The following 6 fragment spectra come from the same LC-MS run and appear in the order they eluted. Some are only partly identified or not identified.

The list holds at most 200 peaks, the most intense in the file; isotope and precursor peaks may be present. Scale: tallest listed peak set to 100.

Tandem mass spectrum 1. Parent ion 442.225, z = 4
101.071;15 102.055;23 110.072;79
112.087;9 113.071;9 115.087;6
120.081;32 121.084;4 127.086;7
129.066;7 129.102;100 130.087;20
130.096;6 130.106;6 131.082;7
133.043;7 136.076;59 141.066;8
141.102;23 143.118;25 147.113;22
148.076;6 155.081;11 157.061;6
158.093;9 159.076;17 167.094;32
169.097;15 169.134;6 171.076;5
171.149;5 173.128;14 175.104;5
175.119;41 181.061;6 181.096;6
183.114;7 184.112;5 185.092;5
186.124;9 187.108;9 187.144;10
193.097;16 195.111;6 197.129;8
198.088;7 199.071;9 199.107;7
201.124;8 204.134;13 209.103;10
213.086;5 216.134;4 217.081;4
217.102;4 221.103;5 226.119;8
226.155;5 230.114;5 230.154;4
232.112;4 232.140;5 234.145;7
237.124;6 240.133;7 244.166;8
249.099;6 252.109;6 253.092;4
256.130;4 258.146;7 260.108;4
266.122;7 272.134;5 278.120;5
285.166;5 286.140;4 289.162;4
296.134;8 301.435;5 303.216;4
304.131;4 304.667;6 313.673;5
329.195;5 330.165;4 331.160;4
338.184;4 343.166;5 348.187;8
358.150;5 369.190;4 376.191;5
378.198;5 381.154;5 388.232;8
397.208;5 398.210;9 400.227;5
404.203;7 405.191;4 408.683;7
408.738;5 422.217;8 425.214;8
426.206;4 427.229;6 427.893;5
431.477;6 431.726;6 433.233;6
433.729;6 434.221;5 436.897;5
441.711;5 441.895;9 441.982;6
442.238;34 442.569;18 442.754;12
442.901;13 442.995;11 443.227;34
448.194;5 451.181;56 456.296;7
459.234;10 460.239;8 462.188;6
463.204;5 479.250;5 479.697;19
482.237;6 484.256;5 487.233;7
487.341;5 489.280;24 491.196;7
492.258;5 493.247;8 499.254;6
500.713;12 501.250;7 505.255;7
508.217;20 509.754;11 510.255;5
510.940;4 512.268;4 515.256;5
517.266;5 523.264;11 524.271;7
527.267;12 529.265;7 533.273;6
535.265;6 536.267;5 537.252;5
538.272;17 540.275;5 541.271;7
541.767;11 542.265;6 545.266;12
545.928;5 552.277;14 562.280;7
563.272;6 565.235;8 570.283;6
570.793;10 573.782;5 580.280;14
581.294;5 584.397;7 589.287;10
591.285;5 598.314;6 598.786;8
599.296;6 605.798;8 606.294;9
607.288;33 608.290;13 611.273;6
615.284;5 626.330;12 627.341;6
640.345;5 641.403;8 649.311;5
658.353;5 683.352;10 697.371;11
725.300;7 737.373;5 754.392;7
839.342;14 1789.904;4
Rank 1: VQHASPAGTYAH[+57.0215]TVNR
Match confidence: very low, 30%
Alternatives: [+57.0215]-VQHASPAGTYAHTVNR (very low, 20%); VQH[+57.0215]ASPAGTYAHTVNR (very low, 20%)
Labelled peaks, assuming the first: immonium Q at 101.071, immonium H at 110.072, immonium R-17 at 112.087, immonium Y at 136.076, y1-17 at 158.093, y1 at 175.119, internal PAG at 226.119, internal AGT at 230.114, internal ASP at 256.130, y2-17 at 272.134, y2 at 289.162, internal HAS at 296.134, y6-17(2+) at 369.190, y3 at 388.232, b9(2+) at 425.214, y7(2+) at 459.234, y4 at 489.280, b14(3+) at 493.247, y8-17(2+) at 501.250, b5-18 at 505.255, y8(2+) at 509.754, y8(2+) M+1 at 510.255, b5 at 523.264, b5 M+1 at 524.271, y9-18(2+) at 529.265, y9(2+) at 538.272, y10(2+) at 573.782, y5 at 683.352, y6-17 at 737.373, y6 at 754.392

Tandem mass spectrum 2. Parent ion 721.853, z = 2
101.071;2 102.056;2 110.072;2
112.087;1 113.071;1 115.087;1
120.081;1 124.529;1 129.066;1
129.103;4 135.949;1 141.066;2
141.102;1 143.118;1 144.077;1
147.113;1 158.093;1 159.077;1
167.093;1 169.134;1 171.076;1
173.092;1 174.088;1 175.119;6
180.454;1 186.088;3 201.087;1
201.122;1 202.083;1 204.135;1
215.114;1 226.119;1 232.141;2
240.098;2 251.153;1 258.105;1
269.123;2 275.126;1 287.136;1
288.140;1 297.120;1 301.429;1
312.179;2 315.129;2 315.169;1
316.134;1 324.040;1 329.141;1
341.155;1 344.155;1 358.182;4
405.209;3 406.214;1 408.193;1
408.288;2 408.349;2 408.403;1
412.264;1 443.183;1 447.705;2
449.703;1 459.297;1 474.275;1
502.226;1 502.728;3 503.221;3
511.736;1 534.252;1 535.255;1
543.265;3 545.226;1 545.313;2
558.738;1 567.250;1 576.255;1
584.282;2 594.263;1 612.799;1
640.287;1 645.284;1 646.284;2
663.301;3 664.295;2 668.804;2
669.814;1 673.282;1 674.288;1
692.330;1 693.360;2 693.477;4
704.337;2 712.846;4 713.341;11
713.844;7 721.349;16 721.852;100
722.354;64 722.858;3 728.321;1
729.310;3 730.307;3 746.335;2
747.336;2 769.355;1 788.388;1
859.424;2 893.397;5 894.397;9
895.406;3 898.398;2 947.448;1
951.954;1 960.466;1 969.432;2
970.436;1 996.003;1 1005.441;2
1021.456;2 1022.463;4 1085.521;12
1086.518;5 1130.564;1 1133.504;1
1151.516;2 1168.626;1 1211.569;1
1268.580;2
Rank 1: NSRPEANEALE[+57.0215]R
Match confidence: moderate, 75%
Labelled peaks: immonium E at 102.056, immonium R-17 at 112.087, y1-17 at 158.093, a2 at 174.088, y1 at 175.119, b2 at 202.083, internal EAN-18 at 297.120, internal EAN at 315.129, internal EAN M+1 at 316.134, b3-17 at 341.155, y2-17 at 344.155, b3 at 358.182, b8(2+) at 449.703, y3 at 474.275, y9-18(2+) at 534.252, y9(2+) at 543.265, y4 at 545.313, b5-17 at 567.250, b5 at 584.282, y10-17(2+) at 612.799, parent-18(2+) at 712.846, parent-17(2+) at 713.341, parent-17(2+) M+1 at 713.844, parent(2+) at 721.852, parent(2+) M+1 at 722.354, parent(2+) M+2 at 722.858, b7 at 769.355, y6 at 788.388, y7 at 859.424, b8 at 898.398, b9 at 969.432, b9 M+1 at 970.436, y9 at 1085.521, y9 M+1 at 1086.518, b11 at 1268.580

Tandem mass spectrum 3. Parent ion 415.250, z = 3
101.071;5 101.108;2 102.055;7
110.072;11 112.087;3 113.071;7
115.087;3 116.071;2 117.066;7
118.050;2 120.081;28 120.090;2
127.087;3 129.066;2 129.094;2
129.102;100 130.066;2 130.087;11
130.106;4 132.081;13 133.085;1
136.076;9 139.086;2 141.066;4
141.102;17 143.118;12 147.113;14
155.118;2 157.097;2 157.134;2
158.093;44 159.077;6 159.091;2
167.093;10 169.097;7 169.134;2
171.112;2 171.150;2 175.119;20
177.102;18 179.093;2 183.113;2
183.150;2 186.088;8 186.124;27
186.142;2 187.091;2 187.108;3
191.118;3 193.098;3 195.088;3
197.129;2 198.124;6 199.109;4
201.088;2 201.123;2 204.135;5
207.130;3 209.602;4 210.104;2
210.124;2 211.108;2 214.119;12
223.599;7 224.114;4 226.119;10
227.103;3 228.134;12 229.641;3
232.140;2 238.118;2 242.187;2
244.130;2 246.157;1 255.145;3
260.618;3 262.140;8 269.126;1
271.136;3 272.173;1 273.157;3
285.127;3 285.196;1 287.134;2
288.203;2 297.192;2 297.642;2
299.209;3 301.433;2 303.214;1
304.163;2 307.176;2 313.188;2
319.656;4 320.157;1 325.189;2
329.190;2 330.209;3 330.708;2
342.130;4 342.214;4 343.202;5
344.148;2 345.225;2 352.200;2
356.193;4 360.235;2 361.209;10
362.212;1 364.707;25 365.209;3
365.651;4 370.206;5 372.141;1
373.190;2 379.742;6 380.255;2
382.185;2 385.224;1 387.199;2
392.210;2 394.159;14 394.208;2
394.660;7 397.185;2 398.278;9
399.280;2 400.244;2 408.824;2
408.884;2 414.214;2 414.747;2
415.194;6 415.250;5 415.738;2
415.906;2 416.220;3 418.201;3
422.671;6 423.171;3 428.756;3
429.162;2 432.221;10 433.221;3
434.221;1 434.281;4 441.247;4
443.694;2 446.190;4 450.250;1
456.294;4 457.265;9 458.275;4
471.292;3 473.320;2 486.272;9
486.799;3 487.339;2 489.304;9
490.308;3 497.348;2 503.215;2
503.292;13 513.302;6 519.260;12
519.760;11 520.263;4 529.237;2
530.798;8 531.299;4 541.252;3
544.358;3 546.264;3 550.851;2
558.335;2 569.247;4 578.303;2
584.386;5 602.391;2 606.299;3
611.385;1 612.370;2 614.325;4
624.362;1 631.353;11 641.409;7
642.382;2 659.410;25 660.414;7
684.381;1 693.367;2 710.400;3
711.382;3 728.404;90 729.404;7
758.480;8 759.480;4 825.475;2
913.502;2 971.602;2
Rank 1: [+57.0215]-SKGGVVGIKVDK
Match confidence: low, 60%
Labelled peaks: immonium K at 101.108, a1 at 117.066, y1-18 at 129.102, y1-17 at 130.087, y1-18 M+1 at 130.106, y1 at 147.113, y2-18 at 244.130, b2-18 at 255.145, y2 at 262.140, b2 at 273.157, y6(2+) at 330.209, y6(2+) M+1 at 330.708, y3-18 at 343.202, y3 at 361.209, y3 M+1 at 362.212, y7(2+) at 379.742, b4 at 387.199, parent(3+) at 415.250, a5 at 458.275, y4-18 at 471.292, b5 at 486.272, y4 at 489.304, y4 M+1 at 490.308, y5 at 602.391, y6-17 at 642.382, y6 at 659.410, y6 M+1 at 660.414, y7 at 758.480, y7 M+1 at 759.480

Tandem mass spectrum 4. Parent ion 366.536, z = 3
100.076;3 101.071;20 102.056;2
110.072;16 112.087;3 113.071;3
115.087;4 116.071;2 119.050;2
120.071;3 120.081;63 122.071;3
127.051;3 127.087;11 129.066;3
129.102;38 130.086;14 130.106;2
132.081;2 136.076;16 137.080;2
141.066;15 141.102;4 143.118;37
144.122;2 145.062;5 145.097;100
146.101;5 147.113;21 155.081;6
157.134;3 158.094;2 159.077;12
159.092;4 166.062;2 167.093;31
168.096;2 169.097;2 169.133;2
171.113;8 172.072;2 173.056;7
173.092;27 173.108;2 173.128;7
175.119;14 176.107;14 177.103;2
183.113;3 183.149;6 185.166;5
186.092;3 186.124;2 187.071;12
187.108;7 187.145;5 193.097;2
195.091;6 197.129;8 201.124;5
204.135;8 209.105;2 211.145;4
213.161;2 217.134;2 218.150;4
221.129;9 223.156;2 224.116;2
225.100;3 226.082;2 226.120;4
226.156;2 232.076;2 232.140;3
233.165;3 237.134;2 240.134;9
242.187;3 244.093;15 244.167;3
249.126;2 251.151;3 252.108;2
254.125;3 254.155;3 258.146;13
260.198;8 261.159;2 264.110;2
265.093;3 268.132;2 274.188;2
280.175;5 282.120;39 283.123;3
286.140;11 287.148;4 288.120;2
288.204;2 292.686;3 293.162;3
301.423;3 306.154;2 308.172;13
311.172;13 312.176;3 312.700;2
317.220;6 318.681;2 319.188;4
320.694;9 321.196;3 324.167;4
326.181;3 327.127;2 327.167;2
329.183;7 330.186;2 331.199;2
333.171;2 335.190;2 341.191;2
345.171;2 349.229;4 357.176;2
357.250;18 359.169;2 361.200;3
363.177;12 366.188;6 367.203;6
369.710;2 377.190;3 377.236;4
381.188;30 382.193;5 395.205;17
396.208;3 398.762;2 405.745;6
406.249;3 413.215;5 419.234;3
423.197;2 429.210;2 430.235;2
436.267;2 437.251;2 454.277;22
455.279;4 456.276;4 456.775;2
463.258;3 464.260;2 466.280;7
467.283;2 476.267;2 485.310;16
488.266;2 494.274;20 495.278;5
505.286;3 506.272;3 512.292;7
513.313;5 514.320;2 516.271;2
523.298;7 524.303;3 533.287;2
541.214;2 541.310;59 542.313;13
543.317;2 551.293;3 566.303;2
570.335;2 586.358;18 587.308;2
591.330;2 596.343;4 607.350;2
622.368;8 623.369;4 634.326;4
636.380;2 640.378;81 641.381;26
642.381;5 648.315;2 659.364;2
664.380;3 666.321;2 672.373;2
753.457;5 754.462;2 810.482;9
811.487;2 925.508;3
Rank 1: TADGIVSH[+57.0215]LK
Match confidence: moderate, 75%
Labelled peaks: immonium H at 110.072, y1-18 at 129.102, y1-17 at 130.086, y1-18 M+1 at 130.106, a2 at 145.097, a2 M+1 at 146.101, y1 at 147.113, b2-18 at 155.081, b2 at 173.092, y2-18 at 242.187, internal ADG at 244.093, y2 at 260.198, internal DGI at 286.140, b3 at 288.120, y5(2+) at 320.694, y5(2+) M+1 at 321.196, b4-18 at 327.127, internal ADGI at 357.176, internal VSH[+57.0215]-18 at 363.177, internal SH[+57.0215]L-18 at 377.190, y6(2+) at 377.236, internal VSH[+57.0215] at 381.188, internal VSH[+57.0215] M+1 at 382.193, internal SH[+57.0215]L at 395.205, internal SH[+57.0215]L M+1 at 396.208, y7(2+) at 405.745, y7(2+) M+1 at 406.249, y3-18 at 436.267, y3-17 at 437.251, y3 at 454.277, y3 M+1 at 455.279, y8(2+) at 463.258, internal IVSH[+57.0215] at 494.274, internal IVSH[+57.0215] M+1 at 495.278, y4-18 at 523.298, y4-18 M+1 at 524.303, y4 at 541.310, y4 M+1 at 542.313, y4 M+2 at 543.317, y5-18 at 622.368, y5-18 M+1 at 623.369, y5 at 640.378, y5 M+1 at 641.381, y5 M+2 at 642.381, y6 at 753.457, y6 M+1 at 754.462, y7 at 810.482, y7 M+1 at 811.487, y8 at 925.508

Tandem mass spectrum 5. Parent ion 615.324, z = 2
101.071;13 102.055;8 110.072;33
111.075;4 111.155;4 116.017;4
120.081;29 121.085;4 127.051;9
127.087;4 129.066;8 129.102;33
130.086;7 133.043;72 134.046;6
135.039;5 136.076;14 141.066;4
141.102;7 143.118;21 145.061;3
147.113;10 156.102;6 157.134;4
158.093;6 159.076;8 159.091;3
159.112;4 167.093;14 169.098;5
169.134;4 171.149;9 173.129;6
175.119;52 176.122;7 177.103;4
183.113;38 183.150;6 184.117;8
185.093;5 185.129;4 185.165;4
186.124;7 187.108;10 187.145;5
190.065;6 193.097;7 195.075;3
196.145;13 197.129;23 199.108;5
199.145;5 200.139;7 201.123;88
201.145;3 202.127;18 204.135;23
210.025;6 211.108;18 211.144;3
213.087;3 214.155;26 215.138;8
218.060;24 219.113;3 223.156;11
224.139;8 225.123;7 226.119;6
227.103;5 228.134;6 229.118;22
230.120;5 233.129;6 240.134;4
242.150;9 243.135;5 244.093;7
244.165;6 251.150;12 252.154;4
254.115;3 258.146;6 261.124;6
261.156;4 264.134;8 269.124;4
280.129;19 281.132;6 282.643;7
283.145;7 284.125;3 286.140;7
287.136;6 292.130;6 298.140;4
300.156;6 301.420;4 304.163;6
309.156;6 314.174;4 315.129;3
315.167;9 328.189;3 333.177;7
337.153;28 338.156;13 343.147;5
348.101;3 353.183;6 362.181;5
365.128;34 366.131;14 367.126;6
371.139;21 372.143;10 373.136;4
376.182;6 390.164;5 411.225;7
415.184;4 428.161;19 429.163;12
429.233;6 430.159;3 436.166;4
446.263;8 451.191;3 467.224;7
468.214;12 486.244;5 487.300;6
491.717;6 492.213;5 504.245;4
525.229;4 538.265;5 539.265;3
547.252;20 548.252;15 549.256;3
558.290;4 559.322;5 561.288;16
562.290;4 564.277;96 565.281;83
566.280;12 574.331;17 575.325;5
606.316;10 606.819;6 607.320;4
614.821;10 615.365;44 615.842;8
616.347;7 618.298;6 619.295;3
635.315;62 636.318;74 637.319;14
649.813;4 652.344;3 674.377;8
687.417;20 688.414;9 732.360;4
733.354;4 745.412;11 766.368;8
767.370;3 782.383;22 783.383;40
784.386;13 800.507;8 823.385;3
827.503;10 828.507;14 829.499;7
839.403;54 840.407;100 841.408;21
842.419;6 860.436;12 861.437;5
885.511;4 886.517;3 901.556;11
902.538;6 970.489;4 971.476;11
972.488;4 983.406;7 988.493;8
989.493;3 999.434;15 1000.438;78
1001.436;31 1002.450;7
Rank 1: QIQDAIDLE[+57.0215]K
Match confidence: very low, 35%
Labelled peaks: a1 at 101.071, y1-18 at 129.102, y1-17 at 130.086, y1 at 147.113, a2 at 214.155, b2-18 at 224.139, b2-17 at 225.123, b2 at 242.150, y2-18 at 315.167, y2 at 333.177, b3-17 at 353.183, y3-17 at 429.233, y3 at 446.263, b4-18 at 467.224, b4-17 at 468.214, y8-17(2+) at 486.244, b5-18 at 538.265, b5-18 M+1 at 539.265, y4 at 561.288, y4 M+1 at 562.290, parent-18(2+) at 606.316, parent-18(2+) M+1 at 606.819, parent-18(2+) M+2 at 607.320, y5 at 674.377, y6 at 745.412, b7-18 at 766.368, b7-18 M+1 at 767.370, y7 at 860.436, y7 M+1 at 861.437, y8-18 at 970.489, y8-17 at 971.476, y8-17 M+1 at 972.488, y8 at 988.493, y8 M+1 at 989.493

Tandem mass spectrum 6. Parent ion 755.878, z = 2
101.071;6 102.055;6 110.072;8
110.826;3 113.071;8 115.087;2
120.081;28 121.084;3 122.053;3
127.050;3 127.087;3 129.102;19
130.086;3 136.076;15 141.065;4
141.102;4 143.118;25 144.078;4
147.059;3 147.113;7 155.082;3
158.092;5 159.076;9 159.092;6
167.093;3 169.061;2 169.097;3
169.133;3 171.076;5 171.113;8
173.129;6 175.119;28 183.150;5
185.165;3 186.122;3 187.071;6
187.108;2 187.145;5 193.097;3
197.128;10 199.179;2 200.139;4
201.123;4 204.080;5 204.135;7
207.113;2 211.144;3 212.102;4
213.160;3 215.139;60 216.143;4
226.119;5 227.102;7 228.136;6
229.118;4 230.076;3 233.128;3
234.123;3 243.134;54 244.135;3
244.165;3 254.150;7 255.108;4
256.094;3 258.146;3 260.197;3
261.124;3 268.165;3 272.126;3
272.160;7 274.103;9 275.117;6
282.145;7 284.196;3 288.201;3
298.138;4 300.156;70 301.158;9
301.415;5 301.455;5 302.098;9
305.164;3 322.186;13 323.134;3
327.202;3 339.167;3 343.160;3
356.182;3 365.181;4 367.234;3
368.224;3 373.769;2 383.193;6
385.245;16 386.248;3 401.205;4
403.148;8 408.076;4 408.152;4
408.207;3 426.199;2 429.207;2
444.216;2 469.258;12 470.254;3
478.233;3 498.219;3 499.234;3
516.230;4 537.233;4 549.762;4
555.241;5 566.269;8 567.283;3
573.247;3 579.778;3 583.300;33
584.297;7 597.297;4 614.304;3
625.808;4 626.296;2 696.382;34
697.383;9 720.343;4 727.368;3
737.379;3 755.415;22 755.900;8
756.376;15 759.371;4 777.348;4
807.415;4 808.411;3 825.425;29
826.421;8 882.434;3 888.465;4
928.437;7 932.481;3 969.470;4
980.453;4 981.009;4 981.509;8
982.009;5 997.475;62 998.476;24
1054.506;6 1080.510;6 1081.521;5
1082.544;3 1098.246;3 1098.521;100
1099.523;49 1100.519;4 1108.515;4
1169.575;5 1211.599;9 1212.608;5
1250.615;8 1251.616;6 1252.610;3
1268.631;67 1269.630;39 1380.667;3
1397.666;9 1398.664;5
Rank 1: LEGLTD[+57.0215]EINFFR
Match confidence: moderate, 75%
Labelled peaks: immonium E at 102.055, immonium F at 120.081, immonium F M+1 at 121.084, internal GL-28 at 143.118, y1-17 at 158.092, internal EG-28 at 159.076, internal EG-18 at 169.061, internal GL at 171.113, y1 at 175.119, internal EG at 187.071, internal IN-28 at 200.139, a2 at 215.139, a2 M+1 at 216.143, internal IN at 228.136, b2 at 243.134, b2 M+1 at 244.135, internal TD[+57.0215]-18 at 256.094, a3 at 272.160, internal TD[+57.0215] at 274.103, b3-18 at 282.145, b3 at 300.156, b3 M+1 at 301.158, internal D[+57.0215]E at 302.098, y2-17 at 305.164, y2 at 322.186, internal EGLT at 401.205, internal TD[+57.0215]E at 403.148, y3 at 469.258, y7(2+) at 499.234, internal LTD[+57.0215]E at 516.230, y8(2+) at 549.762, y4-17 at 566.269, y4 at 583.300, y9-18(2+) at 597.297, y10-18(2+) at 625.808, y10-17(2+) at 626.296, y5 at 696.382, y5 M+1 at 697.383, y6-18 at 807.415, y6 at 825.425, y7-17 at 980.453, y7 at 997.475, y7 M+1 at 998.476, y8-18 at 1080.510, y8-18 M+1 at 1081.521, y8 at 1098.521, y8 M+1 at 1099.523, y8 M+2 at 1100.519, y9 at 1211.599, y9 M+1 at 1212.608, y10-18 at 1250.615, y10-18 M+1 at 1251.616, y10-18 M+2 at 1252.610, y10 at 1268.631, y10 M+1 at 1269.630, y11 at 1397.666, y11 M+1 at 1398.664

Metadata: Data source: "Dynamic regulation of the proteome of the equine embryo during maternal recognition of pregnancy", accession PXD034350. Origin (species): Equus caballus. The study examines how the proteome and transcriptome of the equine embryo change during maternal recognition of pregnancy. Embryos were collected by uterine flushing from mares on days 10 to 13 after ovulation, and proteins were compared mainly between small (≤5 mm) and large (≥7 mm) embryos. Sample conditions: material: embryo (conceptus). enzyme=trypsin. The fragmentation method was HCD, and the measurements were made on Q Exactive HF.